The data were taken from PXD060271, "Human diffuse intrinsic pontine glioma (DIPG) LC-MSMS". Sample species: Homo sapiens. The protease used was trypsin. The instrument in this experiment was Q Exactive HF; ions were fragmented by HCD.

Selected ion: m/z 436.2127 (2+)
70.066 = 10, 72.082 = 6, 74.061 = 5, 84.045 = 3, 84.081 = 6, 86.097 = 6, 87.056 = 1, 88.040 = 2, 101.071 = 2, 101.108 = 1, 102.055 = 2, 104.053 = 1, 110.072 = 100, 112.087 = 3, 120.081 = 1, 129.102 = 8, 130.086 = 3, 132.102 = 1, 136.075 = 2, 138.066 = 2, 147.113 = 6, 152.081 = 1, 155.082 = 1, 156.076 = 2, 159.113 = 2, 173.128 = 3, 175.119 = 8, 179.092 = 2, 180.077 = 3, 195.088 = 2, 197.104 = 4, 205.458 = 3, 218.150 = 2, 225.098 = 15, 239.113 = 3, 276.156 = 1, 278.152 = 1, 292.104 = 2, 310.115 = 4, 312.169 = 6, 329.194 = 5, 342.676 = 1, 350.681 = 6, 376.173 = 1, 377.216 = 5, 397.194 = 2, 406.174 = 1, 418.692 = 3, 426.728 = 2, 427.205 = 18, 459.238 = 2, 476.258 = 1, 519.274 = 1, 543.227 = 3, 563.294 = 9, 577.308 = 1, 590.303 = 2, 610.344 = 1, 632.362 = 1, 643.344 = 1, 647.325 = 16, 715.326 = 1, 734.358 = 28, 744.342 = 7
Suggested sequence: HSGNFPGR
Confidence: 99%
Alternatives: -
Modifications: none; Precursor error: +1.4 ppm; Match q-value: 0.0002; Residues the ladder does not order: P6-G7
Fragment annotation: 70.066 Imm-P, 87.056 Imm-N, 110.072 Imm-H, 112.087 Imm-R-17, 120.081 Imm-F, 155.082 internal-PG, 175.119 y1, 197.104 a2, 225.098 b2, 312.169 y3-17, 329.194 y3, 406.174 internal-SGNF, 427.205 parent-18^2+, 459.238 y4-17, 476.258 y4, 543.227 b5, 590.303 y5, 647.325 y6, 734.358 y7